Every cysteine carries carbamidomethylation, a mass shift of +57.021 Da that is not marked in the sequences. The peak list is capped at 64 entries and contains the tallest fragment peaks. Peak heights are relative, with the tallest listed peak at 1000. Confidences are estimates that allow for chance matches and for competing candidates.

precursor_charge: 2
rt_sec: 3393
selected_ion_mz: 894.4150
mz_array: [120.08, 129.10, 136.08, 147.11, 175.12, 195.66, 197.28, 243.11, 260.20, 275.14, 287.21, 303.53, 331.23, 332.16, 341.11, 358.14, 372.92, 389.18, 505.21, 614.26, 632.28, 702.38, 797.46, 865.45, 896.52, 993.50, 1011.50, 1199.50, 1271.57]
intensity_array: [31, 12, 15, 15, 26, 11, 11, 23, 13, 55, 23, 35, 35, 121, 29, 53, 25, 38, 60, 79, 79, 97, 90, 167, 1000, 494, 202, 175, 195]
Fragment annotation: y1 147.11, y2 260.20, y3 331.23, y6 702.38, y7 865.45, y9 993.50, b2 275.14, b3 332.16, b4 389.18, y1-H2O 129.10, b6-H2O 614.26, int(NQ) 243.11, int(GGQD) 358.14, immonium F 120.08, immonium Y 136.08
Ranking:
* [Formyl]-VFGGQDYGAYNQEALK - 85%
* anything else - 15%
Chemical formula: C80H114N20O27; Precursor mass error: -0.4 ppm; Intensity explained: 39%; Backbone bonds with an ion: 9 of 15; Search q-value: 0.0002; Measured neutral mass: 1786.815 Da

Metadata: Sampled organism(s): Chlamydomonas reinhardtii. Sample details: material: cells, membrane-enriched pellet; treatment: control (UV-B blocked); time: 16 h; medium: High Salt Medium. The peptides result from digestion with trypsin. Spectra from Q Exactive HF.